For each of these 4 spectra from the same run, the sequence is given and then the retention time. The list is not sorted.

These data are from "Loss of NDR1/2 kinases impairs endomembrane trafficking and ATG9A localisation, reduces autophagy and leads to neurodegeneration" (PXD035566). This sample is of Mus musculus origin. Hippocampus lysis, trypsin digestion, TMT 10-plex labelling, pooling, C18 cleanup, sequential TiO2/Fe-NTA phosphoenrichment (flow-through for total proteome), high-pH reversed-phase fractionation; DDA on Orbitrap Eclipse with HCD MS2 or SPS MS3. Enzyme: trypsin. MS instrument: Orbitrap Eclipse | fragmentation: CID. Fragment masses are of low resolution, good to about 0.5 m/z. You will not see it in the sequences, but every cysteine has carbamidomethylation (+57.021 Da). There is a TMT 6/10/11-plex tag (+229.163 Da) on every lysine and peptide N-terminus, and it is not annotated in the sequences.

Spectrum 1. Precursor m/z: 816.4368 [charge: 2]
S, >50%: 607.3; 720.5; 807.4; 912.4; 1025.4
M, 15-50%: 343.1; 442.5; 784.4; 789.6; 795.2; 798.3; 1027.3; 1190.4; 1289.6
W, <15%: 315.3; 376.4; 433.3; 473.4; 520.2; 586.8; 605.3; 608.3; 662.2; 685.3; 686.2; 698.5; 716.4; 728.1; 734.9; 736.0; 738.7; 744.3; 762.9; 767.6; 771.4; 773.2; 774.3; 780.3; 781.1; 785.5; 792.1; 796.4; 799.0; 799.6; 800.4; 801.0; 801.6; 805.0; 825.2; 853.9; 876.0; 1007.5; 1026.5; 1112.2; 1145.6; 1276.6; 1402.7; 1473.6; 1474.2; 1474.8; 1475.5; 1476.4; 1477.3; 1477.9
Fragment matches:
376.4	y1 +K
433.3	y2 +G
520.2	y3 +S
607.3	y4 +S
825.2	y5 +W(diox)
912.4	y6 +S
1027.3	y7 +D
1190.4	y8 +Y
1289.6	y9 +V
343.1	b1 +L
442.5	b2 +V
605.3	b3 +Y
720.5	b4 +D
1025.4	b6 +SW(diox)
586.8	y8-H2O 2+
1007.5	b6-H2O
315.3	a1
608.3	y4 M+1
1026.5	b6 M+1
What it could be:
- LVYDSW(diox)SSGK (good, 90%)
tR = 71.6 min

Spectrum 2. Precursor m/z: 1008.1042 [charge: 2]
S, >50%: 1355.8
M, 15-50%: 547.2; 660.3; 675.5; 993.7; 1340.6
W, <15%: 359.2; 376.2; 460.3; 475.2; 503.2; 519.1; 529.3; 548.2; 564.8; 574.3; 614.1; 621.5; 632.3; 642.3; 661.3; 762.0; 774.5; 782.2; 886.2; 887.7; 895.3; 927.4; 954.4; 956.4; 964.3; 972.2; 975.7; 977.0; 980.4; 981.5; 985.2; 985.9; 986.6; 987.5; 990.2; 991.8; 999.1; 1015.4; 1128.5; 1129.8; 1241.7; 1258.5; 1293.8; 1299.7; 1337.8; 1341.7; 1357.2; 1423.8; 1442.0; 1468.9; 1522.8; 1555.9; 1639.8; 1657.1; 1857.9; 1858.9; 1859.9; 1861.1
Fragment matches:
376.2	y1 +K
475.2	y2 +V
574.3	y3 +V
675.5	y4 +T
774.5	y5 +V
887.7	y6 +L
1129.8	y8 +EL
1355.8	y10 +PE
1468.9	y11 +I
1555.9	y12 +S
1657.1	y13 +T
460.3	b2 +ET
547.2	b3 +S
660.3	b4 +I
1015.4	b7 +PEE
1128.5	b8 +L
1241.7	b9 +L
1340.6	b10 +V
1639.8	b13 +TVV
1337.8	y10-H2O
529.3	b3-H2O
642.3	b4-H2O
1423.8	b11-H2O
1522.8	b12-H2O
519.1	a3
632.3	a4
987.5	a7
999.1	p-H2O 2+
548.2	b3 M+1
661.3	b4 M+1
1341.7	b10 M+1
What it could be:
- ETSIPEELLVTVVK (firm, 99%)
tR = 148.2 min

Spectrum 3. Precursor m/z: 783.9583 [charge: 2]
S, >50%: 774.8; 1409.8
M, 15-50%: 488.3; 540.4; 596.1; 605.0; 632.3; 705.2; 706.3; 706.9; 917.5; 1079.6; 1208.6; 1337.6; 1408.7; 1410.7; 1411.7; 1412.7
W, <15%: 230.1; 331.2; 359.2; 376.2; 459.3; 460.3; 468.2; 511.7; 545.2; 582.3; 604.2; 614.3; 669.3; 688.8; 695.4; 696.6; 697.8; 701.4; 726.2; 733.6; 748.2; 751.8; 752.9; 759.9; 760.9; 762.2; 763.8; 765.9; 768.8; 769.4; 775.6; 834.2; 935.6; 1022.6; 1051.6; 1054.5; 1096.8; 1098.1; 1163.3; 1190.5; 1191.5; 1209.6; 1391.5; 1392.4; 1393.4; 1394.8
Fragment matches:
376.2	y1 +K
733.6	y2 +K
935.6	y3 +W(ox)
1022.6	y4 +S
511.7	y4 2+
1079.6	y5 +G
540.4	y5 2+
1208.6	y6 +E
605.0	y6 2+
359.2	b1 +E
488.3	b2 +E
545.2	b3 +G
632.3	b4 +S
1191.5	b6 +W(ox)K
917.5	y3-H2O
614.3	b4-H2O
331.2	a1
604.2	a4
774.8	p-H2O 2+
1209.6	y6 M+1
What it could be:
- EEGSW(ox)KK (good, 90%)
tR = 32.8 min

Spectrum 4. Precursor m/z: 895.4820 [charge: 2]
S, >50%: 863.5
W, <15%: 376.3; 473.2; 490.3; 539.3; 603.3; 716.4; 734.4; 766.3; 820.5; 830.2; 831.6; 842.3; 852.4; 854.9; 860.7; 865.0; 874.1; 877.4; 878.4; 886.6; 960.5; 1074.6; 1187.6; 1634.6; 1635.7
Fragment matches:
376.3	y1 +K
490.3	y2 +N
734.4	y4 +ML
863.5	y5 +E
960.5	y6 +P
1074.6	y7 +N
603.3	b3 +PM(ox)E
886.6	p-H2O 2+
What it could be:
- PM(ox)EINPEMLNK (good, 90%)
- P(ox)MEINPEMLNK (speculative, 5%)
Too few site-determining ions to place the modification firmly.
tR = 87.6 min